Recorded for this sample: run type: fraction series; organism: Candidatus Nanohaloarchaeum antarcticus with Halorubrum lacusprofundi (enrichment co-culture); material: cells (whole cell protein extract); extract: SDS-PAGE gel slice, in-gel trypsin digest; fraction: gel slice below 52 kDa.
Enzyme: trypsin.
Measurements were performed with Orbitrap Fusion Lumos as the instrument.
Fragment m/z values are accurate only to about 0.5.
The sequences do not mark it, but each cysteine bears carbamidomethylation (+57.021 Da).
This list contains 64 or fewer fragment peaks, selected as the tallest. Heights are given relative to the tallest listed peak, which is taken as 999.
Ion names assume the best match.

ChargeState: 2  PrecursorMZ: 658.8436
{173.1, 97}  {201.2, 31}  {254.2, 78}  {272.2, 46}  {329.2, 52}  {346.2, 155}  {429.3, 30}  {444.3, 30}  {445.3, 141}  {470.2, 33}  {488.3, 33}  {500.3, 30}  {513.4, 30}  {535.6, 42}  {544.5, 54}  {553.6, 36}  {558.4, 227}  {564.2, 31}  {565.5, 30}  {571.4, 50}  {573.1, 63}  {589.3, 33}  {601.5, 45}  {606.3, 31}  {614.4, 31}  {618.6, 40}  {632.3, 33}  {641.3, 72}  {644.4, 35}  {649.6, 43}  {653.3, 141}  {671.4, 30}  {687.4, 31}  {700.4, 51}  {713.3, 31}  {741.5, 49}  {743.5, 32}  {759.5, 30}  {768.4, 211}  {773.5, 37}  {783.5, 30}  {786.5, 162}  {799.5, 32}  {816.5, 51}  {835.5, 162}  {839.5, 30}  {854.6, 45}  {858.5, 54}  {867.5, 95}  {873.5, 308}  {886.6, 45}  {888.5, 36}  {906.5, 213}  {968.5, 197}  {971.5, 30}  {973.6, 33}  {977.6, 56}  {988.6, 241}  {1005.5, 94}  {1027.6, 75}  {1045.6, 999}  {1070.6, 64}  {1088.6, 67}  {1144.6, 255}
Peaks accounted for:
- y3, 346.2
- y4, 445.3
- y5, 558.4
- y7, 786.5
- y8, 873.5
- y9, 988.6
- y10, 1045.6
- y11, 1144.6
- b2, 173.1
- b5, 444.3
- b8, 759.5
- y7-H2O, 768.4
- y10-H2O, 1027.6
- b3-H2O, 254.2
- b6-H2O, 513.4
- b8-H2O, 741.5
- b9-H2O, 854.6
- a7, 632.3
Best match: ATVGDSEVLVGNR
Confidence in the match: 0.99
Theoretical neutral mass: 1315.6732 Da; Intensity explained: 56%; Bonds covered: 8 of 12; Neutral mass: 1315.673 Da; Residues the ladder does not order: A1-T2, E7-V8, G11-R13